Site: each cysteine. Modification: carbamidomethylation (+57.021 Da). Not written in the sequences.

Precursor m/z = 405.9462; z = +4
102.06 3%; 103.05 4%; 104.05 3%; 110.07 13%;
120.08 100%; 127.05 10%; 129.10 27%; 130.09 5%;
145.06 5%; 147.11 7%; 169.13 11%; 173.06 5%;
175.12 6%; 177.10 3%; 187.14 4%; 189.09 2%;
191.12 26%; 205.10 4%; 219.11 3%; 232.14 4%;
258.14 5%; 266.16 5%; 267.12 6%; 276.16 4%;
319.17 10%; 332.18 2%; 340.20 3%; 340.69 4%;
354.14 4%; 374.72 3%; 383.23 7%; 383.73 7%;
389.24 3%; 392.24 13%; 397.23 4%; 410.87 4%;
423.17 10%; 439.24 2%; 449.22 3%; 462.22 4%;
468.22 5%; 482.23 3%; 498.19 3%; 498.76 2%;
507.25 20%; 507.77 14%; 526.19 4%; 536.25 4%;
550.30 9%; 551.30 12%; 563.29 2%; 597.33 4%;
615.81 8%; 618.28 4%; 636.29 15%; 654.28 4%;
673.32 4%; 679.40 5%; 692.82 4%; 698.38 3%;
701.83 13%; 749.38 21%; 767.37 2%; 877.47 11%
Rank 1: AFGDSEHKLETSSGR
How sure: 0.99
Other contenders: none
Modified residues: none
Monoisotopic mass: 1619.7540 Da
Error: +1.1 ppm
Share of listed intensity explained: 65%
Backbone bonds with an ion: 11 of 14
Protein: Peptidyl-glycine alpha-amidating monooxygenase (PAM, P19021)
Taxon: Homo sapiens
Matched peaks: 102.06 [immonium E]; 110.07 [immonium H]; 120.08 [immonium F]; 127.05 [internal SG-H2O]; 145.06 [internal SG]; 173.06 [internal GD]; 175.12 [y1+]; 177.10 [internal FG-CO]; 189.09 [internal TS]; 191.12 [a2+]; 205.10 [internal FG]; 219.11 [b2+]; 232.14 [y2+]; 266.16 [internal HK]; 319.17 [y3+]; 354.14 [internal SEH]; 410.87 [y11+++]; 439.24 [y8++]; 449.22 [y12+++]; 468.22 [y13+++]; 482.23 [internal SEHK]; 498.76 [y9-H2O++]; 507.25 [y5+]; 507.77 [y9++]; 563.29 [y10-H2O++]; 615.81 [y11++]; 618.28 [y6-H2O+]; 636.29 [y6+]; 673.32 [y12++]; 692.82 [y13-H2O++]; 701.83 [y13++]; 749.38 [y7+]; 877.47 [y8+]

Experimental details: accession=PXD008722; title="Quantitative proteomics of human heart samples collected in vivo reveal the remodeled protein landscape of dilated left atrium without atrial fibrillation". Organism: Homo sapiens. Experimental condition: material: right atrium biopsy; clinical group: mitral valve regurgitation; fraction: 6. The digest was prepared with trypsin. How were the spectra acquired? On Q Exactive, using HCD.